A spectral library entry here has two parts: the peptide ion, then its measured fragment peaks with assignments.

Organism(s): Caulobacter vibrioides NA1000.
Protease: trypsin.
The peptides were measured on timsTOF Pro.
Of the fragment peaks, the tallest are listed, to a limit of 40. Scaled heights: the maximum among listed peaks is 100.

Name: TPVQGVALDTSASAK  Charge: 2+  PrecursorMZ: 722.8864
280.163 2 b3-H2O+
298.173 6 b3+
305.182 2 y3+
315.202 2
325.184 3 PVQ internal
376.220 2 y4+
382.208 1 PVQG internal
384.223 1 VQGV internal
398.241 1 a4+
408.221 1 b4-H2O+
426.233 8 b4+
453.281 1
463.249 3 y5+
483.256 5 b5+
538.275 1
552.318 2 PVQGVA internal
554.329 3 a6+
564.297 8 y6+
582.325 6 b6+
623.836 2 y13++
653.362 4 b7+
672.363 6 y14++
679.326 8 y7+
713.883 2 prec-H2O++
714.382 3 prec-H2O++ isotope
766.442 2 b8+
792.408 5 y8+
863.444 13 y9+
881.476 1 b9+
962.514 3 y10+
1019.536 16 y11+
1122.579 1 b12-H2O+
1130.568 3 y12-NH3+
1147.595 10 y12+
1246.659 5 y13+
1326.678 1 y14-NH3+
1343.719 12 y14+
1428.743 3
1444.764 100 prec+
Estimated probability: 99%

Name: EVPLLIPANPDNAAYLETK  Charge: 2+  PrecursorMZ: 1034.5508
308.161 2 b3-H2O+
324.227 21 PLL internal
326.169 3 b3+
377.203 3 y3+
409.317 9
421.243 8 b4-H2O+
437.311 23 PLLI internal
439.254 12 b4+
453.270 7
455.320 2
490.286 3 y4+
506.337 4
524.343 8 a5+
534.328 14 b5-H2O+
538.357 2
548.348 2
552.337 65 b5+
566.352 16
620.402 3
637.426 9 a6+
647.412 14 b6-H2O+
653.345 2 y5+
665.421 100 b6+
719.440 2
724.386 4 y6+
751.336 2
762.473 3 b7+
947.556 5 b9+
1025.034 3
1121.542 8 y10+
1235.585 3 y11+
1306.634 2 y12+
1403.677 47 y13+
1516.758 9
1516.767 4 y14+
1516.773 4
1820.948 2 b17+
1839.981 66 y17+
2050.063 6
2068.095 42 prec+
Estimated probability: 99%